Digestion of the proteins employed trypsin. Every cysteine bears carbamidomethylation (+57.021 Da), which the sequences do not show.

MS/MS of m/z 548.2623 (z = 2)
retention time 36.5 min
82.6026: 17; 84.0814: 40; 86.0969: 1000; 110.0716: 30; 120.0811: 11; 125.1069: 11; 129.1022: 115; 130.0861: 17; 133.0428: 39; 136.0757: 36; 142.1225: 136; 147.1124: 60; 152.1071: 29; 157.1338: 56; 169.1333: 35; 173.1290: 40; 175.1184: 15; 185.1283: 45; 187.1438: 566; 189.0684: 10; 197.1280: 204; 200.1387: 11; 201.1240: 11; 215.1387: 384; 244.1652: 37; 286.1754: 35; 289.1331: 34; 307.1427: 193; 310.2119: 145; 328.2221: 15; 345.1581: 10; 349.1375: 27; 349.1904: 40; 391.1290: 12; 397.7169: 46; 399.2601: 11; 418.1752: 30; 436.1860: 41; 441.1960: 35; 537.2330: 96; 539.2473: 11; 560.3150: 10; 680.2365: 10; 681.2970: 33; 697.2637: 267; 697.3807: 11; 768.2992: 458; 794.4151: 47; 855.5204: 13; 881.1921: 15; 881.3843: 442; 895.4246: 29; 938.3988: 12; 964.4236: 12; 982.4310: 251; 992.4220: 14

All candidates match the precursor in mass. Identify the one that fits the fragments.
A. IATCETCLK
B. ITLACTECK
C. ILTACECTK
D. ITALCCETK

B. b and y ions that find a matching peak: 4 for A, 13 for B, 8 for C and 10 for D.

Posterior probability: 99%
Annotation: y1 at 147.1124 | y2 at 307.1427 | y3 at 436.1860 | y4 at 537.2330 | y5 at 697.2637 | y5^2+ at 349.1375 | y6 at 768.2992 | y7 at 881.3843 | y7^2+ at 441.1960 | y8 at 982.4310 | b2 at 215.1387 | b3 at 328.2221 | b4 at 399.2601 | y1-18 at 129.1022 | y1-17 at 130.0861 | y2-18 at 289.1331 | y3-18 at 418.1752 | y5-17 at 680.2365 | y8-18 at 964.4236 | b2-18 at 197.1280 | b3-18 at 310.2119 | a2 at 187.1438 | int LA-28 at 157.1338 | int LA at 185.1283 | int TLA at 286.1754 | int LAC at 345.1581 | int CTE at 391.1290 | immonium K-17 at 84.0814 | immonium L/I at 86.0969 | immonium C(cam) at 133.0428